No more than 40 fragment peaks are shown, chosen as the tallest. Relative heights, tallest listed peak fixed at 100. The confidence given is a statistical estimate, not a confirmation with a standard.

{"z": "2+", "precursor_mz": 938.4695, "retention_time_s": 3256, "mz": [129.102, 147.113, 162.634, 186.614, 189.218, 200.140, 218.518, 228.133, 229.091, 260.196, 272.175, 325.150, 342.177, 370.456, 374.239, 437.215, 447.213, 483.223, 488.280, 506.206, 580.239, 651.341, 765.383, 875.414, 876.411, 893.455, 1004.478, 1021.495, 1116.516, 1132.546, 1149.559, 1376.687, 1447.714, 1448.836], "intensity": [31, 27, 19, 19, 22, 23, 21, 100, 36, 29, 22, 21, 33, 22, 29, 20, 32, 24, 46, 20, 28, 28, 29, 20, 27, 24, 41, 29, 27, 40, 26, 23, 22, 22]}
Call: LNNSANLQQQNYNNLK, probability 0.99
Formula: C78H126N26O28 | Calculated mass: 1874.9235 Da | Observed mass: 1874.924 Da | Residues whose order the peaks leave open: L1-N2, N6-L7
Ions assigned:
129.102,y1-H2O
147.113,y1
200.140,a2
228.133,b2
229.091,int. NN
260.196,y2
325.150,b3-NH3
342.177,b3
374.239,y3
483.223,b5-NH3
488.280,y4
651.341,y5
765.383,y6
876.411,y7-NH3
893.455,y7
1004.478,y8-NH3
1021.495,y8
1132.546,y9-NH3
1149.559,y9
1376.687,y11
1447.714,y12

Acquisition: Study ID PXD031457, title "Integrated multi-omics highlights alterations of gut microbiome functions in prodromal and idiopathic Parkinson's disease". Sample conditions: organism: human gut metagenome; material: feces; clinical group: idiopathic REM sleep behaviour disorder. The peptides result from digestion with trypsin. MS instrument: Q Exactive HF.